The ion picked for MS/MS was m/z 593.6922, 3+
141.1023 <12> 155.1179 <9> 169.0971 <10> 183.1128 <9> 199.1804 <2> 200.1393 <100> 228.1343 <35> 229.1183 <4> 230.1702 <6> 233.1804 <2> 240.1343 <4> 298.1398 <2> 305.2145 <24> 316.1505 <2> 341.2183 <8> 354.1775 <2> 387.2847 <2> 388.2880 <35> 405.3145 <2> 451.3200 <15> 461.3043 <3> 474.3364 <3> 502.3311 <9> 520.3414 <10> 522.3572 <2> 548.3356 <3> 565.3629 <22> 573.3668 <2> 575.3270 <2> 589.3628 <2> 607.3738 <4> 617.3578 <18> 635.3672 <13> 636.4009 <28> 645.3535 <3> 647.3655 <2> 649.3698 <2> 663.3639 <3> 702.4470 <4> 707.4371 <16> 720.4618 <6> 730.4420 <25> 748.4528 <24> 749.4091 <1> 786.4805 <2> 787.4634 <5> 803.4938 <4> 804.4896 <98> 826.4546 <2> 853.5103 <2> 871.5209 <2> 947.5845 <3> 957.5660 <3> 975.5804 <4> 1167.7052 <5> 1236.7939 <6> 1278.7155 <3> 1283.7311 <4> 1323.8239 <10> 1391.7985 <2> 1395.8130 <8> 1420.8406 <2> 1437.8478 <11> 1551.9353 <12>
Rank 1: NILDSK(tmtpro)PAANK(tmtpro), probability 0.99
Modifications: a TMTpro tag on K6 and a TMTpro tag on K11
Elemental formula: C66[13C]14H137N17[15N]4O23
Calculated monoisotopic mass: 1778.0547 Da
Matched intensity: 74%
Cleavages seen: 9 of 10
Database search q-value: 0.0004
Protein's organism: Rattus norvegicus
Residues whose order the peaks leave open: N1-I2
Peak assignments:
141.1023,internal PA-28
169.0971,internal PA
200.1393,a2
228.1343,b2
229.1183,internal LD
240.1343,internal PAA
298.1398,internal LDS-18
305.2145,intact tag
316.1505,internal LDS
341.2183,b3
354.1775,internal PAAN
451.3200,y1
502.3311,internal SK(tmtpro)-18
520.3414,internal SK(tmtpro)
548.3356,y2-17
565.3629,y2
617.3578,internal DSK(tmtpro)-18
635.3672,internal DSK(tmtpro)
636.4009,y3
707.4371,y4
748.4528,internal LDSK(tmtpro)
787.4634,y5-17
804.4896,y5
947.5845,a6
957.5660,b6-18
975.5804,b6
1236.7939,y6
1323.8239,y7
1420.8406,y8-18
1551.9353,y9

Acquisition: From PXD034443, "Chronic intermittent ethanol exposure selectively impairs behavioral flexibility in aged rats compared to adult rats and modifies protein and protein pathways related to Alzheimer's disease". Taxonomy: Rattus norvegicus. The sample: material: hippocampus; time: young adult (8 weeks old at start); tmt mix: ethanol gavage and water gavage rats; fraction: 5. The digestion used trypsin. Acquisition was done on Q Exactive HF.